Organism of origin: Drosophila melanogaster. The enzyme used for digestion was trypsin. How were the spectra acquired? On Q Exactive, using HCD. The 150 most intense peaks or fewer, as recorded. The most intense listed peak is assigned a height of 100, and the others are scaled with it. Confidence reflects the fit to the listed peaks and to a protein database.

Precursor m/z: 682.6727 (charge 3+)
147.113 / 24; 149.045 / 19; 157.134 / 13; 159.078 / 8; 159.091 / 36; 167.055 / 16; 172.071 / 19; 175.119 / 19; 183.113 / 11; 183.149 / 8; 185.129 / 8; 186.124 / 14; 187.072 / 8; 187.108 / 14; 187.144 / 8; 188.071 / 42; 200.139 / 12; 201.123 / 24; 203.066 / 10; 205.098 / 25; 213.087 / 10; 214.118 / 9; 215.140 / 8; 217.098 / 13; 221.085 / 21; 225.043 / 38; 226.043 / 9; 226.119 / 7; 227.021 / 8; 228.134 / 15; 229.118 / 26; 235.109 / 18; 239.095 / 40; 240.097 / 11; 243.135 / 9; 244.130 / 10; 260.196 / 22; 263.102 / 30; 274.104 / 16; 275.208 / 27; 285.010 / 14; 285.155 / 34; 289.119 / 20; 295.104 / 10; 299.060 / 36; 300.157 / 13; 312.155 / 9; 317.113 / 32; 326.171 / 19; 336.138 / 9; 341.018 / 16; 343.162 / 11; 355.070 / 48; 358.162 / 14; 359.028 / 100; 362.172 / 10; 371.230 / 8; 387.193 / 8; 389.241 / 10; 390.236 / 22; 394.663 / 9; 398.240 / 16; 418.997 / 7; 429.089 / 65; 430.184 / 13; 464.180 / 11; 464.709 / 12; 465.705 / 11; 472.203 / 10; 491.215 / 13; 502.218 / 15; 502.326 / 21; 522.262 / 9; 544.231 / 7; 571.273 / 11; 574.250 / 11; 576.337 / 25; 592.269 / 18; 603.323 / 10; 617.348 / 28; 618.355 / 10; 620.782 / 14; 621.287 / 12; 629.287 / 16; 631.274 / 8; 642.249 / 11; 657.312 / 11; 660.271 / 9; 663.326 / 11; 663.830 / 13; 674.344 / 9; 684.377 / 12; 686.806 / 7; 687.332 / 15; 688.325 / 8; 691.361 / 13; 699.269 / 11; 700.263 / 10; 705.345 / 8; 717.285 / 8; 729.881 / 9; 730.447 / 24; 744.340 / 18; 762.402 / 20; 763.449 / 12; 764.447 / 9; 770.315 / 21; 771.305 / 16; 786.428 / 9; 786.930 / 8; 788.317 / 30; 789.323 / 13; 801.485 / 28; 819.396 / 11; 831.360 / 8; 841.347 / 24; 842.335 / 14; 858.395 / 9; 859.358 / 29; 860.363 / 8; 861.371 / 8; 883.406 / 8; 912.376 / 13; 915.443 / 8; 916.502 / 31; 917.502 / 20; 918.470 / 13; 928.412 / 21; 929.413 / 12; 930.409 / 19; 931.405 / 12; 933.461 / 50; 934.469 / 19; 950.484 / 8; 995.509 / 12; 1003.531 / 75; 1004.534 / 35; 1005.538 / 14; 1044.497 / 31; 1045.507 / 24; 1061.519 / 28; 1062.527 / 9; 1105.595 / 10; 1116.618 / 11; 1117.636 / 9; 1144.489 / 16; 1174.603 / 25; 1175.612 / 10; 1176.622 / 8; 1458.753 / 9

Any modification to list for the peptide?
No, none to report.

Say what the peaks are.
| m/z | ion |
|---|---|
| 147.113 | y1 |
| 260.196 | y2 |
| 389.241 | y3 |
| 502.326 | y4 |
| 617.348 | y5 |
| 730.447 | y6 |
| 801.485 | y7 |
| 916.502 | y8 |
| 1003.531 | y9 |
| 1116.618 | y10 |
| 660.271 | b5 |
| 717.285 | b6 |
| 788.317 | b7 |
| 859.358 | b8 |
| 930.409 | b9 |
| 371.230 | y3-18 |
| 950.484 | y18-18^2 |
| 642.249 | b5-18 |
| 699.269 | b6-18 |
| 700.263 | b6-17 |
| 770.315 | b7-18 |
| 771.305 | b7-17 |
| 841.347 | b8-18 |
| 842.335 | b8-17 |
| 912.376 | b9-18 |
| 831.360 | a8 |
| 214.118 | internal AAA |
| 274.104 | internal TDG |
| 300.157 | internal DAL |
| 358.162 | internal DLE |
| 159.091 | imm W |
| 618.355 | y5 13C |
| 789.323 | b7 13C |
| 860.363 | b8 13C |
| 861.371 | b8 13C2 |
| 917.502 | y8 13C |
| 931.405 | b9 13C |
| 1004.534 | y9 13C |
| 1005.538 | y9 13C2 |

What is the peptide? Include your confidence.
- QEWTDGAAALSDALDLEIK | 99%